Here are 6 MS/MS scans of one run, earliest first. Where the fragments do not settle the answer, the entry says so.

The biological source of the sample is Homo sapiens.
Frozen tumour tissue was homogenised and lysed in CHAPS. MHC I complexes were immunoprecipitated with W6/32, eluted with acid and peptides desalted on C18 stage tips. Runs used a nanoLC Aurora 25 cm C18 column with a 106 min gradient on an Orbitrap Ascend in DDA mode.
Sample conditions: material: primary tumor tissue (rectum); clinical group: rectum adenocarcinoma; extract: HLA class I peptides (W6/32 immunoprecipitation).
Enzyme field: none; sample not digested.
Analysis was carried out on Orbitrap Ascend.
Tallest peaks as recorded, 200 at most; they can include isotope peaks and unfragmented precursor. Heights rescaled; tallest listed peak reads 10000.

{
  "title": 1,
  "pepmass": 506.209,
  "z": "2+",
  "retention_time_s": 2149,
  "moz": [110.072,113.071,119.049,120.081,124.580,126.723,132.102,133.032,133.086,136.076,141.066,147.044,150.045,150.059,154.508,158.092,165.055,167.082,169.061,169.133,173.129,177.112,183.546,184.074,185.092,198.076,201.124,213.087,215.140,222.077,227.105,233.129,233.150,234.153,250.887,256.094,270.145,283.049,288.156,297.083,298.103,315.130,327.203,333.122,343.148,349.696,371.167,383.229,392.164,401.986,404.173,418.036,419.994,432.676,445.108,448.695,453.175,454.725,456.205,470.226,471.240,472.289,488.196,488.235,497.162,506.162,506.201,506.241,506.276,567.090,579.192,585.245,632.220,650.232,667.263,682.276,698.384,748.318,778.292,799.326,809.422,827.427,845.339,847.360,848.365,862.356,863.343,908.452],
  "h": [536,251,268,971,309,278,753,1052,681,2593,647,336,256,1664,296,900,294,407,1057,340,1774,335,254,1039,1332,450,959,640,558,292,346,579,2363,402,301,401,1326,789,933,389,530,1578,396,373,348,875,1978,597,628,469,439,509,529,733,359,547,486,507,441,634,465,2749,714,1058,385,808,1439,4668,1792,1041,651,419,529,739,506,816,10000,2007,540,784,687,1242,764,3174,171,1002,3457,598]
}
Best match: DPDKEYNM (secure)
Protein: Exocyst complex component 7 (EXOC7, Q9UPT5)
Annotated peaks: imm Y = 136.076; y1 = 150.059; a2 = 185.092; b2 = 213.087; y7++ = 448.695; b4 = 456.205; b5 = 585.245; b6 = 748.318; y6 = 799.326; b7-NH3 = 845.339; b7 = 862.356
Probably co-isolated: NAEPEPRSL (2+), giving y1 = 132.102; b3 = 315.130; y4 = 472.289; y6 = 698.384; y7 = 827.427

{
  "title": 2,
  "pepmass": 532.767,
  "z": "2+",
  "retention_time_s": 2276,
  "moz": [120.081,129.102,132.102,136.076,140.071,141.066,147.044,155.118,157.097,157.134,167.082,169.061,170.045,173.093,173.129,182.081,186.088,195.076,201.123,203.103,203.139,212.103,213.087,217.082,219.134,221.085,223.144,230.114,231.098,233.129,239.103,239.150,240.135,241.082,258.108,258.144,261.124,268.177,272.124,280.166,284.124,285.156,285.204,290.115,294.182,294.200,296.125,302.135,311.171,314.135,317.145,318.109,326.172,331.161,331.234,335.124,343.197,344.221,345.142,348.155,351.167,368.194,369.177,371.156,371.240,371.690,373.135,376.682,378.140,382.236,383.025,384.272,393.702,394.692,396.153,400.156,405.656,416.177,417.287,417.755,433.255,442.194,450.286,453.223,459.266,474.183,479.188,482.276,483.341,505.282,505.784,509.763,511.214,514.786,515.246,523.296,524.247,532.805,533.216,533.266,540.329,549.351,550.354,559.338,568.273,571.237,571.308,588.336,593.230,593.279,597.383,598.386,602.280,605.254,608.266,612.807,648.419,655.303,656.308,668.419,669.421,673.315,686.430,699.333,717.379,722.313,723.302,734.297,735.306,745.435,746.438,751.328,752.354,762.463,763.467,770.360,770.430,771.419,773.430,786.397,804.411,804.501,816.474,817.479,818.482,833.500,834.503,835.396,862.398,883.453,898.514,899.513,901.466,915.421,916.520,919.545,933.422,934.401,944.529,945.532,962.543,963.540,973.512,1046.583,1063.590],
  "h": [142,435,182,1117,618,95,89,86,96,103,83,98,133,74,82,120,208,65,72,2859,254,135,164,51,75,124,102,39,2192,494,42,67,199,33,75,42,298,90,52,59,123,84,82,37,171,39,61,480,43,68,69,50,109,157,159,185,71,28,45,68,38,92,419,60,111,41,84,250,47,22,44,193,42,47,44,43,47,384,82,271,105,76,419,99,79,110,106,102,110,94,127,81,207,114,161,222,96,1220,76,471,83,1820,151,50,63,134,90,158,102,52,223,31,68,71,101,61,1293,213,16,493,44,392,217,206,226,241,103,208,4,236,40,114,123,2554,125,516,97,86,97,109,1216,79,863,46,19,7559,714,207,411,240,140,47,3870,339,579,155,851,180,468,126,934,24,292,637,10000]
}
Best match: YPSEQEKAL (secure)
Protein: Homeobox protein TGIF1 (TGIF1, Q15583)
Annotated peaks: y1 = 132.102; imm Y = 136.076; y2 = 203.139; a2 = 233.129; b2 = 261.124; y3 = 331.234; b3 = 348.155; y7-H2O++ = 393.702; y5-NH3 = 571.308; y5 = 588.336; b5 = 605.254; y6 = 717.379; b6 = 734.297; b6 iso1 = 735.306; y7-H2O = 786.397; y7 = 804.411; b7 = 862.398; y8-H2O = 883.453; y8 = 901.466; b8-H2O = 915.421
Probably co-isolated: TEANVVRKF (2+), giving b2 = 231.098; y2 = 294.182; b3 = 302.135; b4 = 416.177; y3 = 450.286; b5 = 515.246; y4 = 549.351; y5 = 648.419; y6 = 762.463; y7 = 833.500; b8 = 898.514; y8 = 962.543

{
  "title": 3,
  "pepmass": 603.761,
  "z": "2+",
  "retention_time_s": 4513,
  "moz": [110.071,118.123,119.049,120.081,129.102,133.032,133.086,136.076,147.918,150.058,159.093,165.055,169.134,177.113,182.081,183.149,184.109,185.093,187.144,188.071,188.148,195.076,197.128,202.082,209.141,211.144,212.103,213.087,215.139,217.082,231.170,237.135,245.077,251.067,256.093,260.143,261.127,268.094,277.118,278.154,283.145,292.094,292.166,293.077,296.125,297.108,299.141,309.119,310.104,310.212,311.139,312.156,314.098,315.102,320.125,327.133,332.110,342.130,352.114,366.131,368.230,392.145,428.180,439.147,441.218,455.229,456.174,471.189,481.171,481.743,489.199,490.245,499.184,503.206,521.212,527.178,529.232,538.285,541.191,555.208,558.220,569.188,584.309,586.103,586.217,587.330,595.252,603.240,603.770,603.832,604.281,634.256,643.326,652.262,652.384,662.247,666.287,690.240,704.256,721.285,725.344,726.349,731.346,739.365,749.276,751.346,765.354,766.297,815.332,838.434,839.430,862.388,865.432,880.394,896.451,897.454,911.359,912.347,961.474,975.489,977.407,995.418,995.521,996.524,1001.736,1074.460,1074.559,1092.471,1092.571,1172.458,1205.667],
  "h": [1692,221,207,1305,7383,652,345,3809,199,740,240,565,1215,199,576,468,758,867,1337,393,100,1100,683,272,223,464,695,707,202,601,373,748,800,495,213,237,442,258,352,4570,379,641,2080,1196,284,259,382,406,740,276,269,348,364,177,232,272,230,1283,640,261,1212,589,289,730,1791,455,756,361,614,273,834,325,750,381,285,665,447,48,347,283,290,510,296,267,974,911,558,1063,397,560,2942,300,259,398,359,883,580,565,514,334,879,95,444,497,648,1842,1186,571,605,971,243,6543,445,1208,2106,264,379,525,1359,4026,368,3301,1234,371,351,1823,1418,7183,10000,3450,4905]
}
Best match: NPDEFYYKM (secure)
Protein: Probable U3 small nucleolar RNA-associated protein 11 (UTP11, Q9Y3A2)
Annotated peaks: imm F = 120.081; imm Y = 136.076; y1 = 150.058; a2 = 184.109; b2-NH3 = 195.076; b2 = 212.103; y2-H2O = 260.143; y2-NH3 = 261.127; y2 = 278.154; b3-H2O = 309.119; b3-NH3 = 310.104; b3 = 327.133; internal PDE = 342.130; internal DEF = 392.145; a4 = 428.180; b4-NH3 = 439.147; y3 = 441.218; internal YYK = 455.229; b4 = 456.174; internal PDEF = 489.199; b8++ = 529.232; internal DEFY = 555.208; b5-NH3 = 586.217; p-NH3++ = 595.252; internal PDEFY = 652.262; b6-NH3 = 749.276; y5 = 751.346; b6 = 766.297; y6-H2O = 862.388; y6 = 880.394; b7-H2O = 911.359; b7-NH3 = 912.347; y7-H2O = 977.407; y7 = 995.418; y8-H2O = 1074.460; y8 = 1092.471
Probably co-isolated: IPVDENAVHVL (2+), giving b2 = 211.144; y2 = 231.170; b3 = 310.212; y3 = 368.230; b7 = 739.365; b8 = 838.434; y8 = 896.451; b9 = 975.489; y9 = 995.521; b10 = 1074.559; y10 = 1092.571

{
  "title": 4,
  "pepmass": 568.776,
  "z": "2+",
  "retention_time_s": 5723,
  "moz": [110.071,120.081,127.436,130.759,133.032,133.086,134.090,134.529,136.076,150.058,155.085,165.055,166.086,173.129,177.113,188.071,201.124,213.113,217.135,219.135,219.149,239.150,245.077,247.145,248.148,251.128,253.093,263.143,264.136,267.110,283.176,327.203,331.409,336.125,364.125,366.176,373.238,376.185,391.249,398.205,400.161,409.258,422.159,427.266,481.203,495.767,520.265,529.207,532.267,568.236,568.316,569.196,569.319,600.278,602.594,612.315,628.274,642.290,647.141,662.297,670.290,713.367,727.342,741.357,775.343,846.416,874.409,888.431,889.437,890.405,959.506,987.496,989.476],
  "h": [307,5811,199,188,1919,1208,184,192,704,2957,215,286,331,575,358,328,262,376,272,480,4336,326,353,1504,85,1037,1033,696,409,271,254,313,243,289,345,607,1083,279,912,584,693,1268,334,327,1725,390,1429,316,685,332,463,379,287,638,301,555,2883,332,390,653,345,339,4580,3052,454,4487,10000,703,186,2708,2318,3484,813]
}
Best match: FVVEHDFIM (secure)
Protein: ATP-binding cassette sub-family E member 1 (ABCE1, P61221)
Annotated peaks: imm H = 110.071; imm F = 120.081; y1 = 150.058; a2 = 219.149; b2 = 247.145; b2 iso1 = 248.148; internal HD = 253.093; y2 = 263.143; internal EH = 267.110; internal VEH = 366.176; internal DFI = 376.185; internal HDF = 400.161; internal VEHD = 481.203; internal EHDF = 529.207; b5 = 612.315; y5 = 662.297; b6 = 727.342; a7 = 846.416; b7 = 874.409; y7 = 890.405; a8 = 959.506; b8 = 987.496; y8 = 989.476

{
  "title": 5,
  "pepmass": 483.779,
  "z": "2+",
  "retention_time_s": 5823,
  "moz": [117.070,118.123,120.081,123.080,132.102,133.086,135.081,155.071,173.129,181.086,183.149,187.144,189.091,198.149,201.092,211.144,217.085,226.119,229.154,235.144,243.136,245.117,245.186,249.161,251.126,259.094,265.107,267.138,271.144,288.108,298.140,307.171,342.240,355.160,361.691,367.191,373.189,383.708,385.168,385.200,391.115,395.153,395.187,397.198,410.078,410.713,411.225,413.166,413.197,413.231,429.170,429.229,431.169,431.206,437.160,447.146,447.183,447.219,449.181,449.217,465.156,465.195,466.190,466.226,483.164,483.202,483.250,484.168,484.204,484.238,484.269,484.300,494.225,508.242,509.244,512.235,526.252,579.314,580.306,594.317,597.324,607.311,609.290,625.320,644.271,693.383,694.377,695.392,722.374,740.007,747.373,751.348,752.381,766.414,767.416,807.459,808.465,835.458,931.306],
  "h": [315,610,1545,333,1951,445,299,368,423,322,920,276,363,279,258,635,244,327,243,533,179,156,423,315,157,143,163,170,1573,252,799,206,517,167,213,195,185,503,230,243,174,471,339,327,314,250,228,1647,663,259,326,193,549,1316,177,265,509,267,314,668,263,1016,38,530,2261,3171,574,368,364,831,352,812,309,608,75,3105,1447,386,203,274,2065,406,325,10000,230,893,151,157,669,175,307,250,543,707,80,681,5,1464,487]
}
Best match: IPAEDVPLL (uncertain); alternatively PAEDVPLLL (uncertain)
The evidence is split between these peptides.
Annotated peaks, taking the likeliest candidate: y1 = 132.102; a2 = 183.149; b2 = 211.144; y2 = 245.186; internal PAE = 298.140; y3 = 342.240; b4 = 411.225; internal PAED = 413.166; b5-H2O = 508.242; b5-H2O iso1 = 509.244; internal PAEDV = 512.235; b5 = 526.252; a6 = 597.324; b6-H2O = 607.311; internal PAEDVP = 609.290; b6 = 625.320; a7 = 694.377; b7 = 722.374; a8 = 807.459; a8 iso1 = 808.465; b8 = 835.458

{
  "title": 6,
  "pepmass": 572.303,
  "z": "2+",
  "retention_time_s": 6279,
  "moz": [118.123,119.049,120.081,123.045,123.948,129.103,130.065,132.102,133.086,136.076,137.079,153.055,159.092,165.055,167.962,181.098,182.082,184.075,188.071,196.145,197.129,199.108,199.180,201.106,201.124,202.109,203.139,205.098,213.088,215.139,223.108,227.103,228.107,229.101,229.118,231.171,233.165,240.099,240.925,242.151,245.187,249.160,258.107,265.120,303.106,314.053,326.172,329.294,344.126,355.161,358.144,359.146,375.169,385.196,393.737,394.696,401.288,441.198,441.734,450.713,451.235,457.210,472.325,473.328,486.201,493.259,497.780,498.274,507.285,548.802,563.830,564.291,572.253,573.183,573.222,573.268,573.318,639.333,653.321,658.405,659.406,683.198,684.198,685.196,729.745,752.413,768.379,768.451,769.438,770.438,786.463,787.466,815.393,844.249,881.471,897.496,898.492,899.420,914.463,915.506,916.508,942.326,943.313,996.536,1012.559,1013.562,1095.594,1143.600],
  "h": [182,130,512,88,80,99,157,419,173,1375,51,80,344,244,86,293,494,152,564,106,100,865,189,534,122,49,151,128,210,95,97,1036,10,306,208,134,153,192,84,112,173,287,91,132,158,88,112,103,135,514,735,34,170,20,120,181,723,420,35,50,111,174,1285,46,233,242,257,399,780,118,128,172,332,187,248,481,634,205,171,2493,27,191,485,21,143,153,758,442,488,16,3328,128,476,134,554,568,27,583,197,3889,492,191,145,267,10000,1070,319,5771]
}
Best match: MPEQWARLL (secure)
Annotated peaks: y1 = 132.102; imm W = 159.092; internal PE-CO = 199.108; a2 = 201.106; a2 iso1 = 202.109; internal PE = 227.103; internal PE iso1 = 228.107; b2 = 229.101; internal EQ-H2O = 240.099; y2 = 245.187; internal EQ = 258.107; internal PEQ = 355.161; b3 = 358.144; b3 iso1 = 359.146; y6++ = 393.737; y3 = 401.288; y4 = 472.325; y4 iso1 = 473.328; b4 = 486.201; y8-H2O++ = 497.780; y8-NH3++ = 498.274; y5 = 658.405; y5 iso1 = 659.406; internal PEQWAR = 768.379; y6-NH3 = 769.438; y6-NH3 iso1 = 770.438; y6 = 786.463; y6 iso1 = 787.466; y7-H2O = 897.496; y7-H2O iso1 = 898.492; b7 = 899.420; y7 = 915.506; y7 iso1 = 916.508; y8 = 1012.559; y8 iso1 = 1013.562; p = 1143.600